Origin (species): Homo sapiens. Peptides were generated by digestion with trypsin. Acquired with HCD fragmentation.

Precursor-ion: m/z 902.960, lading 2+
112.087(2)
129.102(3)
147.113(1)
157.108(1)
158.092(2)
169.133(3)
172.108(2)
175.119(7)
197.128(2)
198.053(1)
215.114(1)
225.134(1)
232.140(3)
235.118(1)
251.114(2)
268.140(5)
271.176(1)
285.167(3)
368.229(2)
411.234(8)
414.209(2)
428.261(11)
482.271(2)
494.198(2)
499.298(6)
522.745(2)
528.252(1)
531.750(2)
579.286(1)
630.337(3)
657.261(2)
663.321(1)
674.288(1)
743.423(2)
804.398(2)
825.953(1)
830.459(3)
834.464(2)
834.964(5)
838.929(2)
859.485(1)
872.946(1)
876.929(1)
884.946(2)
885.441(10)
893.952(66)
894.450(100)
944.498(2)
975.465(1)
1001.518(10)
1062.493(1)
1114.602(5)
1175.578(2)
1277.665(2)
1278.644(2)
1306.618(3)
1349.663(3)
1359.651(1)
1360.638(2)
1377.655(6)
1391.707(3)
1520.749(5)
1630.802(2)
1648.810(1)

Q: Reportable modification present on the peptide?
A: No, nothing to report.

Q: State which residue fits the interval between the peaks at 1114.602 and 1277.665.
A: The separation is 163.063, consistent with tyrosine (Y) at residue mass 163.063.

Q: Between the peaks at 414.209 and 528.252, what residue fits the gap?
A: Observed difference: 114.043. Matching residue: asparagine (N). Residue mass: 114.043.

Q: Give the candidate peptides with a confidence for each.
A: QRENYLGNSLMAPVGR, probability 99%

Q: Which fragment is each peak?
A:
y1 175.119
y2 232.140
y4 428.261
y5 499.298
y6 630.337
y7 743.423
y8 830.459
y9 944.498
y10 1001.518
y11 1114.602
y12 1277.665
y13 1391.707
y14 1520.749
y15++ 838.929
b2 285.167
b3 414.209
b4 528.252
b6 804.398
b8 975.465
b9 1062.493
b9++ 531.750
b10 1175.578
b11 1306.618
b12 1377.655
b15 1630.802
y1-H2O 157.108
y1-NH3 158.092
y2-NH3 215.114
y4-NH3 411.234
y5-NH3 482.271
b2-NH3 268.140
b5-NH3 674.288
b9-H2O++ 522.745
b10-H2O++ 579.286
b12-H2O 1359.651
b12-NH3 1360.638
a12 1349.663
precursor-H2O++ 893.952
precursor-NH3++ 894.450
internal-PV-CO 169.133
internal-PV 197.128
Imm-R-NH3 112.087

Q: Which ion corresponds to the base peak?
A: Peak m/z 894.450 -> precursor-NH3++: the whole peptide after loss of ammonia.

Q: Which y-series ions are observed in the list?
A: y1, y2, y4, y5, y6, y7, y8, y9, y10, y11, y12, y13, y14 and y15.

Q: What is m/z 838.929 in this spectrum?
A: What appears at m/z 838.929 is y15++, namely the last 15 residues (RENYLGNSLMAPVGR), charge 2+.

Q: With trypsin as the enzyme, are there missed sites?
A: Total missed: 1 (after R2).